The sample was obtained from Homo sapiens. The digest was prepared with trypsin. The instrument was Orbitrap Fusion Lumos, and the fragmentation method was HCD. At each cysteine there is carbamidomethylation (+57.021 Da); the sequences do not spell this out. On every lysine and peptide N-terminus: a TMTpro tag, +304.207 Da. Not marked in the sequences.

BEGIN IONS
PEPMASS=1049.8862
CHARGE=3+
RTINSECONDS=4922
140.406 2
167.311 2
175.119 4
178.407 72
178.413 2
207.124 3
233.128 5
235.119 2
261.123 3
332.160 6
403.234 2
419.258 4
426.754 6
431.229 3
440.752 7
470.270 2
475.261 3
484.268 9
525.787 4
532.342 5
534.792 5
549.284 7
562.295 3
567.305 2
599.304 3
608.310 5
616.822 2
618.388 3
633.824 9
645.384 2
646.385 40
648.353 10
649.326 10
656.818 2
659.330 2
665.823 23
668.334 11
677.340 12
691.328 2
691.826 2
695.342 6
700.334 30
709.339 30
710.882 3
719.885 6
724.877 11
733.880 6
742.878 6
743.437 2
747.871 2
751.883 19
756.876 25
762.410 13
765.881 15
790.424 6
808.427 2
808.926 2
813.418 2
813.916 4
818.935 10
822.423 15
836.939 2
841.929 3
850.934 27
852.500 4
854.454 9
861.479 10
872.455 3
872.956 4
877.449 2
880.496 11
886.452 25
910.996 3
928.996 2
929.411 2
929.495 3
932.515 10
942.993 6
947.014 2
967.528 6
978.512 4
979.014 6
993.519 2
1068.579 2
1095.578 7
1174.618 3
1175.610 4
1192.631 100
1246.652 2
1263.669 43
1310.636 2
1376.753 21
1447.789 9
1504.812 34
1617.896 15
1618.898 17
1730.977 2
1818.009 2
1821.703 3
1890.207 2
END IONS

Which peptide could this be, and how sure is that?
NLNPHSTM(ox)DSILGALAPYAVLSSSNVR (prob. 99%)

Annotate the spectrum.
175.119 y1, 475.261 y4, 562.295 y5, 649.326 y6, 762.410 y7, 861.479 y8, 932.515 y9, 1095.578 y10, 1192.631 y11, 1263.669 y12, 1376.753 y13, 1447.789 y14, 1504.812 y15, 1617.896 y16, 1730.977 y17, 1818.009 y18, 419.258 b1, 532.342 b2, 646.385 b3, 743.437 b4, 880.496 b5, 440.752 b5++, 967.528 b6, 484.268 b6++, 1068.579 b7, 534.792 b7++, 608.310 b8++, 665.823 b9++, 709.339 b10++, 765.881 b11++, 822.423 b12++, 850.934 b13++, 886.452 b14++, 942.993 b15++, 978.512 b16++, 1174.618 y11-H2O, 1175.610 y11-NH3, 1246.652 y12-NH3, 525.787 b7-H2O++, 599.304 b8-H2O++, 656.818 b9-H2O++, 700.334 b10-H2O++, 756.876 b11-H2O++, 813.418 b12-H2O++, 813.916 b12-NH3++, 841.929 b13-H2O++, 877.449 b14-H2O++, 618.388 a3, 852.500 a5, 207.124 int(PH-CO), 233.128 int(PY-CO), 235.119 int(PH), 261.123 int(PY), 332.160 int(APY), 431.229 int(PYAV), 979.014 b16++ isotope, 1618.898 y16 isotope

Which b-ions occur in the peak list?
b1, b2, b3, b4, b5, b6, b7, b8, b9, b10, b11, b12, b13, b14, b15 and b16.

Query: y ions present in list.
y1, y4, y5, y6, y7, y8, y9, y10, y11, y12, y13, y14, y15, y16, y17 and y18.

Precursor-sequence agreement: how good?
Against the calculated m/z of 1049.8858, the error is +0.4 ppm.